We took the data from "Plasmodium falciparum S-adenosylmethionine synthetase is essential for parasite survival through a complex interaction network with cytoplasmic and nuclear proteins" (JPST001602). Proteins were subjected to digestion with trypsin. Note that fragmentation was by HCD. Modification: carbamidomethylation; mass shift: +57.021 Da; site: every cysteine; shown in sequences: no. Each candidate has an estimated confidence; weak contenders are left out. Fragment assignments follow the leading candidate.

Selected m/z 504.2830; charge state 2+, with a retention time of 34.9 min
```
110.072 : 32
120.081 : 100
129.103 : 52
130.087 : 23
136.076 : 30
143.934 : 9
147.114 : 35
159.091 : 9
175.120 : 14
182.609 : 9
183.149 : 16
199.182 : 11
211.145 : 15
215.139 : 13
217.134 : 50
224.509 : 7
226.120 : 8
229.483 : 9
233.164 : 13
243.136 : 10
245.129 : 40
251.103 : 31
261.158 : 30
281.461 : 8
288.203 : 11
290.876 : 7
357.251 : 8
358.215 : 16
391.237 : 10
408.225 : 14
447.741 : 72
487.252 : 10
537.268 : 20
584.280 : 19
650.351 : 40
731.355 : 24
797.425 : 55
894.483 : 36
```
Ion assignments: 147.114 y1, 261.158 y2, 408.225 y3, 537.268 y4, 650.351 y5, 797.425 y6, 894.483 y7, 447.741 y7^2, 211.145 b2, 358.215 b3, 129.103 y1-H2O, 130.087 y1-NH3, 183.149 a2, 215.139 int(LE-CO), 217.134 int(PF-CO), 243.136 int(LE), 245.129 int(PF), 120.081 immonium F
Proposed peptide: IPFLEFNK 0.99
Elemental formula: C50H74N10O12
Calculated monoisotopic mass: 1006.5488 Da
Bond coverage: 7 of 7
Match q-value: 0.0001
Observed mass: 1006.551 Da
Residues the ladder does not order: none